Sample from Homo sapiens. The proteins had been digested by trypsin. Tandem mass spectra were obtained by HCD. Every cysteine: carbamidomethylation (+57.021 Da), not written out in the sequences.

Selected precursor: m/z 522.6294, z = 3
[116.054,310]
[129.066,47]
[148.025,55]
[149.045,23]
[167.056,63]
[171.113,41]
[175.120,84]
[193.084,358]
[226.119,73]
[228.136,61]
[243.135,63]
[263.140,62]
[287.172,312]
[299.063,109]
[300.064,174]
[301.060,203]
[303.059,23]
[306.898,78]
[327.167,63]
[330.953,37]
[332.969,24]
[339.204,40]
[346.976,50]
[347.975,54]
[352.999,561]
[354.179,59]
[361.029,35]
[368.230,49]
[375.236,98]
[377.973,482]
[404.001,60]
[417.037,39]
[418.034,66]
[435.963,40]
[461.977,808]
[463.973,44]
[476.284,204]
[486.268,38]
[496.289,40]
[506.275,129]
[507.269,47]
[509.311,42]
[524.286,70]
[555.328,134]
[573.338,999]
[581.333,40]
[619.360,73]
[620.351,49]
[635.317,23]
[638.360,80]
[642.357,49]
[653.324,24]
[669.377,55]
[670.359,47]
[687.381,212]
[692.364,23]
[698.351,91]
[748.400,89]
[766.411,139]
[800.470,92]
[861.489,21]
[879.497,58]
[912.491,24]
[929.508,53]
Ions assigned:
y1 +R	175.120
y3 +SL	375.236
y4 +T	476.284
y5 +P	573.338
y5++	287.172
y6 +N	687.381
y7 +L	800.470
y8 +E	929.508
b2 +GA	129.066
b5 +GPA	354.179
b7 +GL	524.286
b9 +LE	766.411
b10 +L	879.497
y5-H2O	555.328
y6-H2O	669.377
y6-NH3	670.359
b7-H2O	506.275
b8-H2O	619.360
b9-H2O	748.400
b10-H2O	861.489
a7	496.289
internal-AGP	226.119
internal-PAGL	339.204
internal-PAGLLE	581.333
Top candidate: GAGPAGLLELNPTSLR, 99%
Modifications: none; Molecular formula: C68H116N20O22; Intensity explained: 41%; Backbone bonds with an ion: 10 of 15; Protein match: Kelch-like protein 34 (KLHL34, Q8N239); Location: 165-180; Residues the ladder does not order: G1-A2, G3-A5, G6-L7, S14-L15